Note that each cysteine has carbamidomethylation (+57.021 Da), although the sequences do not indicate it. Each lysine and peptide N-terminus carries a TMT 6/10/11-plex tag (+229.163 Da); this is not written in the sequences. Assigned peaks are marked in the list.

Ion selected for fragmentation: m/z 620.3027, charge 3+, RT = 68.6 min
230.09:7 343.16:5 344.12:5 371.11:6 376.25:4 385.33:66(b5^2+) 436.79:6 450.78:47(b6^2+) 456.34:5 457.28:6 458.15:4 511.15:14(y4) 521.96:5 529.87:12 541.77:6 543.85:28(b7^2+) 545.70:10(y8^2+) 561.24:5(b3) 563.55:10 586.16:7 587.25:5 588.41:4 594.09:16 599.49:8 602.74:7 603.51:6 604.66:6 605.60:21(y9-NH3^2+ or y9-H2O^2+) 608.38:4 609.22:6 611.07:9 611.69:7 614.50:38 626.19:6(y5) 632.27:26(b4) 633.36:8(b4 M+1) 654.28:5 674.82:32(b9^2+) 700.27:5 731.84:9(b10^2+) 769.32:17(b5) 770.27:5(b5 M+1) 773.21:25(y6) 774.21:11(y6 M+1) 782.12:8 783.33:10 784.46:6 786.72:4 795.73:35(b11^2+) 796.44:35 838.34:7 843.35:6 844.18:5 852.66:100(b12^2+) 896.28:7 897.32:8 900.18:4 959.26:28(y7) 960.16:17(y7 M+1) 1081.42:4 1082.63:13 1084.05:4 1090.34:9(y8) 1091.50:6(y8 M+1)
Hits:
#1 MTVAHMWFDNQIH | very strong, 99%
Modified residues: only the fixed ones | Elemental formula: C81[13C]4H124N21[15N]O21S2 | Calculated mass: 1857.8857 Da | Precursor mass error: +0.3 ppm | Explained intensity: 61% | Bond coverage: 10 of 12 | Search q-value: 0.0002 | Cleavage: one end was not made by the enzyme

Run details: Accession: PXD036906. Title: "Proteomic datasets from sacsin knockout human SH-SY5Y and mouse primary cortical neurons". Sample source (organism): Mus musculus. The peptides come from proteins digested with trypsin. Which fragmentation method? CID. MS2 resolution: low (0.5 m/z tolerance).